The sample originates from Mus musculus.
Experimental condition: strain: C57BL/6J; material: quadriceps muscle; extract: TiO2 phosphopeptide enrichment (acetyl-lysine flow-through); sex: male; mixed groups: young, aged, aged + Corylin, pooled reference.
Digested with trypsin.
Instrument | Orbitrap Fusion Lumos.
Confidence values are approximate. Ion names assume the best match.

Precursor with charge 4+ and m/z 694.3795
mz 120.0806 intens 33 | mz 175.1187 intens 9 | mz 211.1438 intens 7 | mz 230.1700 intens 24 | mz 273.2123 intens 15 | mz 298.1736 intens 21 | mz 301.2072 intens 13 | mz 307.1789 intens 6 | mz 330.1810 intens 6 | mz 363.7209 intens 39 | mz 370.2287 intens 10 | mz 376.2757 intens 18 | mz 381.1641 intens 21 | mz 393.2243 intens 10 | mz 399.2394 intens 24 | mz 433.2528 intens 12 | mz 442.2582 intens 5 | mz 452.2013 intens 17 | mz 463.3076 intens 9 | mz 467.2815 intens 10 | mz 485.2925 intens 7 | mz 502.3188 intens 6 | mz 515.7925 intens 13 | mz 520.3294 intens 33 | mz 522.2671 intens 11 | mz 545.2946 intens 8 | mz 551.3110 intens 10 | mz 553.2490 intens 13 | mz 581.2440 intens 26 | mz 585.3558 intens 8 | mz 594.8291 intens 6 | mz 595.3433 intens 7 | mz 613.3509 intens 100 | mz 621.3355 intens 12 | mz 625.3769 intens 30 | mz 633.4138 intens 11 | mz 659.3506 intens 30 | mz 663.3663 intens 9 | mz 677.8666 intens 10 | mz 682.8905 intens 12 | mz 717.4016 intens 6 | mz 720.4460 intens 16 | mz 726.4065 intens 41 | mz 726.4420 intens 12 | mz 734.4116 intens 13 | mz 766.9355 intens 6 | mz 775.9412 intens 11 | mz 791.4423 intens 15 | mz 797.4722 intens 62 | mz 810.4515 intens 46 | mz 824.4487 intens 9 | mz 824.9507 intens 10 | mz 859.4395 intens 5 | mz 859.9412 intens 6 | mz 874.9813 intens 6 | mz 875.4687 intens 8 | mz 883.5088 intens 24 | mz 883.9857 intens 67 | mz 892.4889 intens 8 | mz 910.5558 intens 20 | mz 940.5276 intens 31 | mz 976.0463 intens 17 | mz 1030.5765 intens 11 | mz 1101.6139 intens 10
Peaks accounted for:
120.0806  Imm-F
175.1187  y1+
230.1700  cleaved tag
273.2123  a1+
301.2072  b1+
393.2243  y3+
467.2815  b3-H2O+
485.2925  b3+
522.2671  y4+
585.3558  a4+
595.3433  b4-H2O+
613.3509  b4+
621.3355  y5+
625.3769  y9++
682.8905  y10++
726.4065  y11++
726.4420  b5+
766.9355  y12-H2O++
775.9412  y12++
791.4423  y7+
797.4722  b6+
810.4515  y13-H3PO4++
859.4395  y13++
859.9412  y13++ 13C
875.4687  y8-NH3+
883.9857  y14-H3PO4++
892.4889  y8+
910.5558  b7+
940.5276  y15-H3PO4++
976.0463  y16-H3PO4++
ID: [TMT6plex]-APSQLALFS[Phospho]VSDK[TMT6plex]TGLVEFAR
Probability: 55%
Other possibilities: [TMT6plex]-APSQLALFSVS[Phospho]DK[TMT6plex]TGLVEFAR, probability 45%
These differ only in where the modification sits.
Species: Mus musculus